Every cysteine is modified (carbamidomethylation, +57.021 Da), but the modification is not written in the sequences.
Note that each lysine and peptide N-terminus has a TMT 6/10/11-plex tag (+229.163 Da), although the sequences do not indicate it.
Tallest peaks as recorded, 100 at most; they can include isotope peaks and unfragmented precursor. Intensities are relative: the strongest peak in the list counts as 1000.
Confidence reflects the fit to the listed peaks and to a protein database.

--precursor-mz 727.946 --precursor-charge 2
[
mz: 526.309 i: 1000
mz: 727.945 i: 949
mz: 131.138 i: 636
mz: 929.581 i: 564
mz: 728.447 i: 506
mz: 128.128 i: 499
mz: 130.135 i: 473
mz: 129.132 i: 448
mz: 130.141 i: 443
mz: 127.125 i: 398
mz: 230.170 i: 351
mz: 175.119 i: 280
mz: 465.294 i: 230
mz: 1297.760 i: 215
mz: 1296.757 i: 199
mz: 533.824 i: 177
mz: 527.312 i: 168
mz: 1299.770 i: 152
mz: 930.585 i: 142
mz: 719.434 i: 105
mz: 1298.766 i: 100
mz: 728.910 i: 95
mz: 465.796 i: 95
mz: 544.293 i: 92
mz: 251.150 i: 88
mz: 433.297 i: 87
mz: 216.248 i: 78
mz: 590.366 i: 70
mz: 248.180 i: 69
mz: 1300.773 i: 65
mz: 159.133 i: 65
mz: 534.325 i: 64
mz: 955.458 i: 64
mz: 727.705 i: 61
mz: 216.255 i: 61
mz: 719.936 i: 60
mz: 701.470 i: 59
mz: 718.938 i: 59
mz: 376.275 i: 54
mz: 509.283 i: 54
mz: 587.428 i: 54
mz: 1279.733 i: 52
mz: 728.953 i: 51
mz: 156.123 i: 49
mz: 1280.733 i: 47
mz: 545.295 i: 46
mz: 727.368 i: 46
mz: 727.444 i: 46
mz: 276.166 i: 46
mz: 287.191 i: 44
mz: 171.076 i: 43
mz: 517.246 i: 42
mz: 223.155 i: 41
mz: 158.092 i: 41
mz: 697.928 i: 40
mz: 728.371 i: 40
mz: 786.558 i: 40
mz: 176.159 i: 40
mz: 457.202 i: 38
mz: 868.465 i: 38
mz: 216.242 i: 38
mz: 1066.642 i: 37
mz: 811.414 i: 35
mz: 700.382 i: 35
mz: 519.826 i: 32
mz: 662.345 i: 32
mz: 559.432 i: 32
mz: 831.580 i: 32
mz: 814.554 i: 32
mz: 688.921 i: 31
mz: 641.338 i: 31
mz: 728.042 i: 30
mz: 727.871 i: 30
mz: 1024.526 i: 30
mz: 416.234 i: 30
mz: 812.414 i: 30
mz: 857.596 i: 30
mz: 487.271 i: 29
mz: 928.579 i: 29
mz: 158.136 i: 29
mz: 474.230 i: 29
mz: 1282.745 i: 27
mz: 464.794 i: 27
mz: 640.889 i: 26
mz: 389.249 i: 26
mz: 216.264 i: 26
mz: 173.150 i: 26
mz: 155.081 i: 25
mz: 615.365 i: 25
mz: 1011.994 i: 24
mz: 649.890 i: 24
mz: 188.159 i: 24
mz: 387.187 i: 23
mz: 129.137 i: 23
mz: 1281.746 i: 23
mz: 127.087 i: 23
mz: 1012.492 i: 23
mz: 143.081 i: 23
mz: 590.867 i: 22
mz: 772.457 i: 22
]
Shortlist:
1) KDINHLTR | fairly high, 85%
Theoretical neutral mass: 1453.8771 Da | Intensity explained: 73% | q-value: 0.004 | Measured neutral mass: 1453.877 Da | Order not fixed by the main ion series: D2-N4
Identified fragments: 175.119 (y1) | 276.166 (y2) | 389.249 (y3) | 526.309 (y4) | 868.465 (y7) | 587.428 (b1) | 929.581 (b4) | 465.294 (b4 2+) | 1066.642 (b5) | 533.824 (b5 2+) | 590.366 (b6 2+) | 640.889 (b7 2+) | 158.092 (y1-NH3) | 509.283 (y4-NH3) | 559.432 (a1) | 718.938 (precursor-H2O 2+) | 719.434 (precursor-NH3 2+) | 727.945 (precursor 2+) | 223.155 (int(HL-CO)) | 251.150 (int(HL)) | 230.170 (cleaved tag) | 127.125 (reporter) | 128.128 (reporter) | 129.132 (reporter) | 129.137 (reporter) | 130.135 (reporter) | 130.141 (reporter) | 131.138 (reporter) | 465.796 (b4 2+ isotope) | 527.312 (y4 isotope) | 534.325 (b5 2+ isotope) | 590.867 (b6 2+ isotope) | 719.936 (precursor-NH3 2+ isotope) | 728.447 (precursor 2+ isotope) | 728.953 (precursor 2+ 2nd isotope) | 930.585 (b4 isotope)

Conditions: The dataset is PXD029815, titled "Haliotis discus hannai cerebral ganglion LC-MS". The sample was sourced from Haliotis discus hannai. Conditions of this sample: run type: fraction series; material: cerebral ganglion; time of day: 00:00 (group D) and 12:00 (group L) mixed in TMT set. The protein sample was treated with trypsin for digestion. Mass spectrometer: LTQ FT. Fragmentation method: HCD.